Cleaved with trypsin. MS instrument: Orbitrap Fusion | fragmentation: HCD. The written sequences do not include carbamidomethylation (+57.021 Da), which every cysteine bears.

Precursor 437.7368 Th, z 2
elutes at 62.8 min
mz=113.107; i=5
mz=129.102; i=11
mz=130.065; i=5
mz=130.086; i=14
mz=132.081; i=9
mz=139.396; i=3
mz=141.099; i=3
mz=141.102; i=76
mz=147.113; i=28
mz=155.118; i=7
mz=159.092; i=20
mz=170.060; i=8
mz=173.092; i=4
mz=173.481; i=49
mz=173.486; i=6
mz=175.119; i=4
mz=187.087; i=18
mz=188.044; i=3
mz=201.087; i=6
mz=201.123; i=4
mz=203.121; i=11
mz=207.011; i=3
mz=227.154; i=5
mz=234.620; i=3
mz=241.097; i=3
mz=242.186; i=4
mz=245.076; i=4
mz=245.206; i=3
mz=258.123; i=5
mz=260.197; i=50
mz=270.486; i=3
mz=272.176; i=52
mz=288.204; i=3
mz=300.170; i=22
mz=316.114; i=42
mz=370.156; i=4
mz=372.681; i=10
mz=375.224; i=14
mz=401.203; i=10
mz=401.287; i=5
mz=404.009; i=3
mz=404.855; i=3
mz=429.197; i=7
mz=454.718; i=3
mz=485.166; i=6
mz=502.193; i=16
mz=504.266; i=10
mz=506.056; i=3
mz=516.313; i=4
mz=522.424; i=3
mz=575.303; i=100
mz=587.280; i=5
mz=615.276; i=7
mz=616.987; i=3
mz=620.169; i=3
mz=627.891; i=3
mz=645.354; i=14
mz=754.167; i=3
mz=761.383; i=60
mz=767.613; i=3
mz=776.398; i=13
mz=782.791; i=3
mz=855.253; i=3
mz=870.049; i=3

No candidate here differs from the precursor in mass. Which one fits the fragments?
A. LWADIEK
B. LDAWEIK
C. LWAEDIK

Option C, LWAEDIK. Totals of matched b and y ions: 5 for A, 4 for B and 8 for C.

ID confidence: very high
Assignments:
* 575.30 = y5
* 761.38 = y6
* 272.18 = a2
* 260.20 = y2
* 316.11 = internal AED
* 147.11 = y1
* 300.17 = b2
* 159.09 = immonium W
* 502.19 = internal WAED
* 130.09 = y1-NH3
* 375.22 = y3
* 129.10 = y1-H2O
* 372.68 = y6-NH3++
* 504.27 = y4
* 429.20 = internal AEDI
* 615.28 = b5
* 201.09 = internal AE
* 258.12 = internal WA
* 587.28 = a5
* 245.08 = internal ED
* 242.19 = y2-H2O
* 173.09 = internal AE-CO